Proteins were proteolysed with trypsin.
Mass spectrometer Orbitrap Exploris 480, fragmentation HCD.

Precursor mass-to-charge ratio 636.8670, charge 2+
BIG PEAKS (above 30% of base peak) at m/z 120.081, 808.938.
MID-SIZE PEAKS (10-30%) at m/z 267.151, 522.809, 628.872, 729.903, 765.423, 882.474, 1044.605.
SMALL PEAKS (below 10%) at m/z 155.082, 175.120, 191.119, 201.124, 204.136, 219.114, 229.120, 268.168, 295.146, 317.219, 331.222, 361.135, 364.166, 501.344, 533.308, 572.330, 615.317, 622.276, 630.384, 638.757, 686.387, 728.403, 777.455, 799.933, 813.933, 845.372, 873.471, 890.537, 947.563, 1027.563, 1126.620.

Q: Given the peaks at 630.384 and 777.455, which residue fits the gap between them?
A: The difference is 147.071, which corresponds to phenylalanine (F), residue mass 147.068.

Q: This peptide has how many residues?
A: A total of 12 residues.

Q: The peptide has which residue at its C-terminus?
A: Lysine (K)

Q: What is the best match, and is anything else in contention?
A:
1. VEPGIFEAILGK (99%)

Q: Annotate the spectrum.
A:
imm F 120.081
a2 201.124
y2 204.136
b2 229.120
int(PGI) 268.168
y3 317.219
y5 501.344
y10++ 522.809
int(PGIFEA) 615.317
y6 630.384
y7 777.455
y8 890.537
y9 947.563
y10 1044.605
b11 1126.620

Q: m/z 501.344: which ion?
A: Peak m/z 501.344 -> y5: the last 5 residues (AILGK), charge 1+.